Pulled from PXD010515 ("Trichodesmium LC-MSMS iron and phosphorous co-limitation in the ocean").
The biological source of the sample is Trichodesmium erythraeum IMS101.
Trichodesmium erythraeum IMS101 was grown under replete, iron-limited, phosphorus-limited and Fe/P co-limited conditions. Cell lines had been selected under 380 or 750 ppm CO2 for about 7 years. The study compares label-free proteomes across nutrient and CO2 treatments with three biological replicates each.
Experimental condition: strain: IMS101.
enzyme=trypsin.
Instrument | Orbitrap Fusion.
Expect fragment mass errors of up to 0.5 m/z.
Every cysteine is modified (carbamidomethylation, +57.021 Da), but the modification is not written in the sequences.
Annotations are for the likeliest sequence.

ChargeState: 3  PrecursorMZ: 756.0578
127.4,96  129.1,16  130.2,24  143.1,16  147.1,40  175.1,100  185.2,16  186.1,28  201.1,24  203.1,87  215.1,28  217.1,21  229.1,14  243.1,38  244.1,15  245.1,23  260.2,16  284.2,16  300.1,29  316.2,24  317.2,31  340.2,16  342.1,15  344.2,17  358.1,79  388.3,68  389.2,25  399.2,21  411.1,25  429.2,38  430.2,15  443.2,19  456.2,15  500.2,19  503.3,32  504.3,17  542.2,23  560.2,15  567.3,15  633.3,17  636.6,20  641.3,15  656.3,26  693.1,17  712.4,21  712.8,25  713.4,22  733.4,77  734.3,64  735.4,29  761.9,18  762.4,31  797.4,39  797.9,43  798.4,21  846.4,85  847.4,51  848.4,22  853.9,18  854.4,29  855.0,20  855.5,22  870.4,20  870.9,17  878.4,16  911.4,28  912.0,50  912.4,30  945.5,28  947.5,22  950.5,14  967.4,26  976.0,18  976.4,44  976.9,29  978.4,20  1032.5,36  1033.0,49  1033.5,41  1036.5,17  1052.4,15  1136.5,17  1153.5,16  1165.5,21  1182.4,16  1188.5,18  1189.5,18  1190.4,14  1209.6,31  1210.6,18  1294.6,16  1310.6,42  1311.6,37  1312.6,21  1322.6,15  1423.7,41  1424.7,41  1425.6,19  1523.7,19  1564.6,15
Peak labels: -
Proposed sequence: no confident match
Observed mass: 2265.152 Da